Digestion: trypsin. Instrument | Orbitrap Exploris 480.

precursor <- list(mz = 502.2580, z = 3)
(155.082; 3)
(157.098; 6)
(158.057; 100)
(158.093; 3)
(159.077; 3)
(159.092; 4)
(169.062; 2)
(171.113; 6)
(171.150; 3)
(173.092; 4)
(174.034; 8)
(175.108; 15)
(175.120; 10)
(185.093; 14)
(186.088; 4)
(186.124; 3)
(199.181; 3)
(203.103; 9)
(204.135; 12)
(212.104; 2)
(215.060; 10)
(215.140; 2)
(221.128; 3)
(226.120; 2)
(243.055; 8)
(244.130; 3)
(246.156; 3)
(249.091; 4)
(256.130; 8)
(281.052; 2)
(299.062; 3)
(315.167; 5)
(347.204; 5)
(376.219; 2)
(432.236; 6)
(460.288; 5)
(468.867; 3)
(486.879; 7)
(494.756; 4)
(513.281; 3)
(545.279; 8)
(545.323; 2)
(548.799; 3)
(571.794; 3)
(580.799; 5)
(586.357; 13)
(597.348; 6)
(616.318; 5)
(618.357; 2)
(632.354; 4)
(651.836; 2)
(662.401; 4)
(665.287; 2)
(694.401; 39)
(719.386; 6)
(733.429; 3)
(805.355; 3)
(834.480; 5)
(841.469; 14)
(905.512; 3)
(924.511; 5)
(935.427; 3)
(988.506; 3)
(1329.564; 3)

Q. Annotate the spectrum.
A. 158.093: y1-NH3, 175.108: a2, 175.120: y1, 185.093: b2-H2O, 203.103: b2, 226.120: int(TAA-H2O), 244.130: int(TAA), 246.156: y2, 256.130: b3-H2O, 315.167: int(TAAA), 347.204: y3, 460.288: y4, 494.756: y8(2+), 513.281: y9-CH4SO(2+), 545.279: y9(2+), 548.799: y10-CH4SO(2+), 571.794: y10-H2O(2+), 580.799: y10(2+), 597.348: y5, 616.318: y11(2+), 651.836: y12(2+), 694.401: y6, 841.469: y7, 924.511: y8-CH4SO, 988.506: y8

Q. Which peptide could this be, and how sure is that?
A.
* TTAAATM[+15.9949]FPHLTAR 99%
Apparently also in the isolation window: VATFPLTQK, 2+, precursor 502.79. Ions: 171.113: b2, 376.219: y3, 586.357: y5, 733.429: y6, 905.512: y8